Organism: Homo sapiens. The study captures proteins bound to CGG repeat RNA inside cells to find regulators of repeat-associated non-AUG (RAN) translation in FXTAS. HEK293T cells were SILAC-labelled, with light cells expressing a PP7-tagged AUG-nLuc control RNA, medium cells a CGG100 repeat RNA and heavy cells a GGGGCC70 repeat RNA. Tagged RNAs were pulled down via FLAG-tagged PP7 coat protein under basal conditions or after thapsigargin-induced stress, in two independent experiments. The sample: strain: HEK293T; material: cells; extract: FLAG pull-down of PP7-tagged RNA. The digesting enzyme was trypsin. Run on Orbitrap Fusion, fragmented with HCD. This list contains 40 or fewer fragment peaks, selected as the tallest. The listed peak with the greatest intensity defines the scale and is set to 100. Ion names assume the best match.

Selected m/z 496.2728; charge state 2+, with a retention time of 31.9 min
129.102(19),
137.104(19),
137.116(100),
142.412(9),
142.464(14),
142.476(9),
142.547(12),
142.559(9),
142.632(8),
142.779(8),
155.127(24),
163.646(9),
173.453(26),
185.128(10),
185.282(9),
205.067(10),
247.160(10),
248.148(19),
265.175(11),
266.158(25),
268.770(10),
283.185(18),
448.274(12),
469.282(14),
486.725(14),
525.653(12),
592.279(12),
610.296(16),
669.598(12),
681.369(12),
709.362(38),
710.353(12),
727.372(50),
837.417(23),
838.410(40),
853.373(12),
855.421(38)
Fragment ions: 137.116 y(1)-H2O | 155.127 y(1) | 247.160 b(2)-H2O | 248.148 b(2)-NH3 | 265.175 b(2) | 266.158 y(2)-NH3 | 283.185 y(2) | 469.282 y(4) | 592.279 b(5)-H2O | 610.296 b(5) | 681.369 a(6) | 709.362 b(6) | 710.353 y(6)-NH3 | 727.372 y(6) | 837.417 b(7) | 838.410 y(7)-NH3 | 855.421 y(7)
Ranked matches: {"K[Label:13C(6)15N(2)]QEESVQK[Label:13C(6)15N(2)]": "very strong, 99%"}
Modifications: a heavy SILAC label on K1 and a heavy SILAC label on K8
Formula: C28[13C]12H70N8[15N]4O16
Monoisotopic mass: 990.5317 Da
Precursor error: -0.6 ppm
Bonds covered: 6 of 7
Precursor neutral mass: 990.531 Da